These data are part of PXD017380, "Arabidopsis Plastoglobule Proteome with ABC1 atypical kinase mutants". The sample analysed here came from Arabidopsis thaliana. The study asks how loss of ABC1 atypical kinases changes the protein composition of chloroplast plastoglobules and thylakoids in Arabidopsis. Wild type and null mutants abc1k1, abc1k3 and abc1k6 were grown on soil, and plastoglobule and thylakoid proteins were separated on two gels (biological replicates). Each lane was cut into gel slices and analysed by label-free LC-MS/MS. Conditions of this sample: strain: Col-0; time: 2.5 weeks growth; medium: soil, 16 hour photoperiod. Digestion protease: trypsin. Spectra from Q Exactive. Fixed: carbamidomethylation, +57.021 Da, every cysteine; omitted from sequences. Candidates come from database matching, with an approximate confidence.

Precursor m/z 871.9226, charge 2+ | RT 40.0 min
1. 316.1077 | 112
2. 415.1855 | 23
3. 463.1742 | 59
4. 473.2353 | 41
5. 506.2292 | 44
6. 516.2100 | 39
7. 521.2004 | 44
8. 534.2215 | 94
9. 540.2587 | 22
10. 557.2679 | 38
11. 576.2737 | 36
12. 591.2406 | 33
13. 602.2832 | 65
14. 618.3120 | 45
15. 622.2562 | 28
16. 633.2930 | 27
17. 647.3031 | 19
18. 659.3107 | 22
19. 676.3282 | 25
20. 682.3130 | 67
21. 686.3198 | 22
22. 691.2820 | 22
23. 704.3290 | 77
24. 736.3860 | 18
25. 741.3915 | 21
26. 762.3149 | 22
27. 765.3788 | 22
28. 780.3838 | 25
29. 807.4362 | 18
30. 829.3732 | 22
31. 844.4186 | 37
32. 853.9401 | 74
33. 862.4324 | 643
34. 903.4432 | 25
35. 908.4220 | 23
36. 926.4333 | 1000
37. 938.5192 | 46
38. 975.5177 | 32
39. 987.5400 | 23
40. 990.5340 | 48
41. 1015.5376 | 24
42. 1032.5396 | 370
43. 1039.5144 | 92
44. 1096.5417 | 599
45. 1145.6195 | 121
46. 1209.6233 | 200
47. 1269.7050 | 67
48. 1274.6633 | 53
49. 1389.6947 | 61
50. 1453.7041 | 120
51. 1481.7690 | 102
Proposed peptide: AFADEIGIPFM[Oxidation]ETSAK (90%)
Mods: oxidation on M11
Elemental formula: C78H119N17O26S
Matched intensity: 79%
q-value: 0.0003
Annotation: [(682.31, "y6"), (829.37, "y7"), (926.43, "y8"), (1039.51, "y9"), (1096.54, "y10"), (1209.62, "y11"), (1453.70, "y13"), (534.22, "b5"), (647.30, "b6"), (704.33, "b7"), (618.31, "y6-CH4SO"), (765.38, "y7-CH4SO"), (862.43, "y8-CH4SO"), (908.42, "y8-H2O"), (975.52, "y9-CH4SO"), (1032.54, "y10-CH4SO"), (540.26, "y10-NH3++"), (1145.62, "y11-CH4SO"), (1274.66, "y12-CH4SO"), (1389.69, "y13-CH4SO"), (516.21, "b5-H2O"), (686.32, "b7-H2O"), (506.23, "a5"), (676.33, "a7"), (415.19, "internal DEIG"), (622.26, "internal PFM[Oxidation]ET")]